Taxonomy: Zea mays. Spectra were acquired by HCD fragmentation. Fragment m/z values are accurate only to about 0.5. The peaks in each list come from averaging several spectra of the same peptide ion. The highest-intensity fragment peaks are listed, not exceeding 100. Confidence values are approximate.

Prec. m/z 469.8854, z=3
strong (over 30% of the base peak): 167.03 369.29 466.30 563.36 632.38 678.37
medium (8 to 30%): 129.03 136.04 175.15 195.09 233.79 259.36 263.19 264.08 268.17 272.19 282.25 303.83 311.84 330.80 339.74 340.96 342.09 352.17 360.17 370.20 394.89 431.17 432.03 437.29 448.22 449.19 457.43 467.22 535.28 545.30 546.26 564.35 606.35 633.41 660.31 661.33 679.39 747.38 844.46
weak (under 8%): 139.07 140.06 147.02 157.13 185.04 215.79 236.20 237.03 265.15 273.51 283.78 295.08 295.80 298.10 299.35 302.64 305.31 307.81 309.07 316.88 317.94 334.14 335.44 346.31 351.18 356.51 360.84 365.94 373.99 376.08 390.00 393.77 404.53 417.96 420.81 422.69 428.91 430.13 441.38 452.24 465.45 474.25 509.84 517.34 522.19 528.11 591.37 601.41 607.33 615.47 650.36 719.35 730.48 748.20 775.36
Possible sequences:
  RKYDDPS[Phospho]PPPR (confidence 99%)
PTMs: phosphorylation on S7
Explained intensity: 51%
Cleavages seen: 7 of 10
Order taken from the database: R1-D4
Fragment ions: imm. Y at 136.04; y1-H2O at 157.13; y1 at 175.15; y4++ at 233.79; y5-H3PO4++ or b2-NH3 at 268.17; y2 at 272.19; b5-H2O++ at 330.80; b5++ at 339.74; y3 at 369.29; y3 isotope at 370.20; parent-H3PO4+++ at 437.29; b3 or y4-H2O at 448.22; y4 at 466.30; y4 isotope at 467.22; b4-H2O at 545.30; b4 at 563.36; b4 isotope at 564.35; y6-H3PO4 at 632.38; b5-H2O at 660.31; b5 at 678.37; b5 isotope at 679.39; b6 at 775.36; b7-H3PO4 at 844.46